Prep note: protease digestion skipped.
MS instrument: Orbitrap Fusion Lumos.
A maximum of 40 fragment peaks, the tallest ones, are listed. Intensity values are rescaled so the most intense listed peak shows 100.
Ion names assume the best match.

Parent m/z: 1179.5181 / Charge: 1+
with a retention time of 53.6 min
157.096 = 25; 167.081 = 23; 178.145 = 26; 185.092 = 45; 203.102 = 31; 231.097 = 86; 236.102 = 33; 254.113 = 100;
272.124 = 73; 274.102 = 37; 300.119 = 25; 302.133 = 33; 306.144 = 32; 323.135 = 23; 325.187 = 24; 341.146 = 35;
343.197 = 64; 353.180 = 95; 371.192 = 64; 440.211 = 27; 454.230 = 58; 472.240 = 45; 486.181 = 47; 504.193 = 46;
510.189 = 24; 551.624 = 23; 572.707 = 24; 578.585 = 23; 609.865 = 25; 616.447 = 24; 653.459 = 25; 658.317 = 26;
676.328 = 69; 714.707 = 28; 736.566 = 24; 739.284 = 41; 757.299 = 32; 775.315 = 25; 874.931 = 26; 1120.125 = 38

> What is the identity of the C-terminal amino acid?
Tryptophan [W].

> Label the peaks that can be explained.
m/z 203.102: a2
m/z 231.097: b2
m/z 254.113: int. SPS-H2O
m/z 272.124: int. SPS
m/z 274.102: int. ADS
m/z 300.119: int. DSP
m/z 302.133: b3
m/z 306.144: y2
m/z 371.192: int. PSSV
m/z 472.240: int. PSSVT
m/z 486.181: b5-H2O
m/z 504.193: b5
m/z 658.317: y6-H2O
m/z 676.328: y6
m/z 757.299: b8-H2O
m/z 775.315: b8

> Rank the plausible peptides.
TEADSPSSVTW [0.99]

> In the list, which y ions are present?
y2 and y6.

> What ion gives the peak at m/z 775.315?
mz=775.315; ion=b8; description=the first 8 residues (TEADSPSS), charge 1+